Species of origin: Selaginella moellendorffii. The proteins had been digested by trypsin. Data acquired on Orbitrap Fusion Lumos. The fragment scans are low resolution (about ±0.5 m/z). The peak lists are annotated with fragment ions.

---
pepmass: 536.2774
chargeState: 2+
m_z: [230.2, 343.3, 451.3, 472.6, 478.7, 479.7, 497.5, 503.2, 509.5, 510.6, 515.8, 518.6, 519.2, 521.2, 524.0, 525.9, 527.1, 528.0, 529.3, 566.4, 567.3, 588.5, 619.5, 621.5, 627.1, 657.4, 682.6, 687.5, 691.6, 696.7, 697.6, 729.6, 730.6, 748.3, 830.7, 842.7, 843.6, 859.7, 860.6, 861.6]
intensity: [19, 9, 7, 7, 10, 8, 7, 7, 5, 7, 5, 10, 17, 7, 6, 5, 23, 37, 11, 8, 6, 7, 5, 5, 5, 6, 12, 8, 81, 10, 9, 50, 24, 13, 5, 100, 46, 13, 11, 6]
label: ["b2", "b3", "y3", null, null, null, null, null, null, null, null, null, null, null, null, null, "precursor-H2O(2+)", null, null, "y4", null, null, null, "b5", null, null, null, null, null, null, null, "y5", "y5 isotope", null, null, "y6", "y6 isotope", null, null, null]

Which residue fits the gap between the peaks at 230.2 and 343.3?
Taking the difference yields 113.1, in agreement with leucine or isoleucine (L/I), residue mass 113.1.

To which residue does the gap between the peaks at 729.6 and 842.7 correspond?
Peak-to-peak difference 113.1; matches leucine or isoleucine (L/I), residue mass 113.1.

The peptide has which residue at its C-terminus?
R (arginine).

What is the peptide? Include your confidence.
1. TQLYDYLR [high, 98%]

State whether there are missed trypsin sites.
No site was missed.